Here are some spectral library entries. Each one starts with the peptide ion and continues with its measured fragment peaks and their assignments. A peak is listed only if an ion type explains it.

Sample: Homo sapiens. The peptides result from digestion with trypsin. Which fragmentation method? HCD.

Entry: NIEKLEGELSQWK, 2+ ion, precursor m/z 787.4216
1346.710 : 10 = y11;
1089.564 : 89 = y9;
976.491 : 71 = y8;
958.479 : 14 = y8-H2O;
847.437 : 56 = y7;
661.372 : 34 = y5;
609.335 : 15 = y10++;
598.362 : 11 = b5;
548.285 : 32 = y4;
468.246 : 10 = b4-NH3;
444.227 : 11 = y3-NH3;
371.231 : 11 = IEK internal;
357.180 : 27 = b3;
333.195 : 31 = y2;
258.148 : 15 = EK internal;
240.136 : 56 = EK-H2O internal;
228.136 : 54 = b2;
216.098 : 6 = SQ internal;
211.110 : 13 = b2-NH3;
200.141 : 100 = a2;
198.090 : 6 = SQ-H2O internal;
187.074 : 6 = EG internal;
159.093 : 29 = immonium W;
147.114 : 11 = y1;
129.104 : 44 = y1-H2O
Probability correct: 0.99